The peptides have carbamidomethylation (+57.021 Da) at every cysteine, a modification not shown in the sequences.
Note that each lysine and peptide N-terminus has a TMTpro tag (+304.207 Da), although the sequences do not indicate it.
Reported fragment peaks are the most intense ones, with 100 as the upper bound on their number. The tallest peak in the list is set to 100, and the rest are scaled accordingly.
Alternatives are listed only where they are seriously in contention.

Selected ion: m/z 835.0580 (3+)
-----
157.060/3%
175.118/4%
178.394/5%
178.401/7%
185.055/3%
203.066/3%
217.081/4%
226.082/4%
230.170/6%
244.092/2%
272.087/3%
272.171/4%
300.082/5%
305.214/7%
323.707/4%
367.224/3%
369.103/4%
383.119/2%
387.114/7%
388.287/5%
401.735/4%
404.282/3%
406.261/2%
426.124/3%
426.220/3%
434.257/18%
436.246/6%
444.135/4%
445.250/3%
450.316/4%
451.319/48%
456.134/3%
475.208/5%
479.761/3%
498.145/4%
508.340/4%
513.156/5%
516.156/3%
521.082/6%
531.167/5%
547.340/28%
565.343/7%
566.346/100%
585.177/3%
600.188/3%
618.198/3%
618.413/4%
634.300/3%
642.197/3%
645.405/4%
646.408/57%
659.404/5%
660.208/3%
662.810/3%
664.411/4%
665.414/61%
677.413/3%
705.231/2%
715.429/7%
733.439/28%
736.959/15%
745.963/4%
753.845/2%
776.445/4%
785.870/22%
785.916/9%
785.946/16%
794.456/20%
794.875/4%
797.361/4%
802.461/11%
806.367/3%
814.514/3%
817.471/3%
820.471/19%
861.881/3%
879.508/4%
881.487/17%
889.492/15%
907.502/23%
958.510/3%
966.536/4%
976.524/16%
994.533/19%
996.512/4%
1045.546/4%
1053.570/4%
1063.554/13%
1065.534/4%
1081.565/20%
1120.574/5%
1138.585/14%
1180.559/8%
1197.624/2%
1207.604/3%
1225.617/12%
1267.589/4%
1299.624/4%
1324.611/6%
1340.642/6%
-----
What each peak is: y1 +K (451.32); y2 +D (566.35); y3 +V (665.41); y4 +E (794.46); y5 +S (881.49); y6 +D (996.51); b1 +E (434.26); b2 +L (547.34); b3 +V (646.41); b4 +S (733.44); b5 +S (820.47); b6 +S (907.50); b7 +S (994.53); b8 +S (1081.57); b9 +G (1138.59); b10 +S (1225.62); b11 +D (1340.64); y4-H2O (776.45); y7-H3PO4 (1065.53); y8-H3PO4 (1180.56); y9-H3PO4 (1267.59); y9-H3PO4++ (634.30); y10-H3PO4 (1324.61); y10-H3PO4++ (662.81); b4-H2O (715.43); b5-H2O (802.46); b6-H2O (889.49); b7-H2O (976.52); b8-H2O (1063.55); b9-H2O (1120.57); b10-H2O (1207.60); a1 (406.26); a3 (618.41); a6 (879.51); a7 (966.54); a8 (1053.57); a10 (1197.62); int SD-H2O (185.06); int SD (203.07); int SE (217.08); cleaved tag (305.21)
Assignment: ELVSSSSSGSDS[Phospho]DSEVDK
Chance of being right: 0.98
Also possible: none found
Mods: phosphorylation on S12
Precursor mass error: +0.6 ppm
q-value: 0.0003
Source protein: Activated RNA polymerase II transcriptional coactivator p15 (SUB1, P53999)
Residues: 6-23
Taxon: Homo sapiens
Measured neutral mass: 2502.152 Da
Residues whose order the peaks leave open: none

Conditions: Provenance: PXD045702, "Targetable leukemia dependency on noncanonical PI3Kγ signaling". Origin (species): Homo sapiens. Urea lysis, reduction/alkylation, LysC/trypsin digestion, TMTpro-18plex labelling, Fe-NTA phosphopeptide enrichment (mini-phos), StageTip desalting; nanoLC on Accucore C18 column, Orbitrap Fusion Lumos with FAIMSpro, high-resolution MS2. Sample details: extract: phosphopeptide enrichment (Fe-NTA). Cleaved with trypsin. Recorded with HCD fragmentation (instrument: Orbitrap Fusion Lumos).